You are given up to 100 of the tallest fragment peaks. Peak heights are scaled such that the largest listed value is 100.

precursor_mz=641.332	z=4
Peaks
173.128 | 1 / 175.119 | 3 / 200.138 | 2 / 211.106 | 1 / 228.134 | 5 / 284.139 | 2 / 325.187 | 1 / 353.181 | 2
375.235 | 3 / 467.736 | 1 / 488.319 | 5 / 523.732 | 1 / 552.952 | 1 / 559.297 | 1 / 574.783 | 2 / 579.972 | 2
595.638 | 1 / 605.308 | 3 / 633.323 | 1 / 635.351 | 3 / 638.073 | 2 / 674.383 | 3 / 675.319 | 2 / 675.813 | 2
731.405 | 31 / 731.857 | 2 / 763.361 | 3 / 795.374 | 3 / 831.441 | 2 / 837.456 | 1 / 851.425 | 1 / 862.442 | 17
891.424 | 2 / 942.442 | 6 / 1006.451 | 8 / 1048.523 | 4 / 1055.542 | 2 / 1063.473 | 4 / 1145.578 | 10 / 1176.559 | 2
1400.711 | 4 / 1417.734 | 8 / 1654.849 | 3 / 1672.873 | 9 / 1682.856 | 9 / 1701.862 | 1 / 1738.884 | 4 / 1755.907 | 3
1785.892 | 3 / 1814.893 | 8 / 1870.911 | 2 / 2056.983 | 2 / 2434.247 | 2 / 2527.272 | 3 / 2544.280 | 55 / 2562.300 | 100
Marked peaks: 175.12 is y1; 375.24 is y3; 488.32 is y4; 674.38 is y6; 731.41 is y7; 862.44 is y8; 1048.52 is y9; 1145.58 is y10; 2434.25 is y22; 763.36 is b7; 891.42 is b8; 1006.45 is b9; 1063.47 is b10; 1176.56 is b11; 1417.73 is b13; 1654.85 is y15-NH3; 353.18 is b4-NH3; 1400.71 is b13-NH3; 1682.86 is b15-H2O; 1814.89 is b16-NH3; 1870.91 is b17-H2O; 2056.98 is b19-H2O; 2562.30 is precursor
Assignment: QGALLLEQDGIIKPWMGGEISLR, carrying a calcium ion in place of two protons (+37.947 Da) at an undetermined site (90%)
Species: Escherichia coli
Observed mass: 2561.299 Da

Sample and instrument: Sample from Homo sapiens. Sample details: strain: HCT116; material: cells; treatment: doxorubicin and biotin; dose: doxorubicin 1 µM; biotin 50 µM; time: 24 h; medium: McCoy's 5A with dialyzed FBS; extract: streptavidin enrichment of biotinylated proteins. The protease here was trypsin. Instrument used: Q Exactive. These are deconvoluted peaks, so an ion of higher charge, the precursor included, can appear at its 1+ m/z.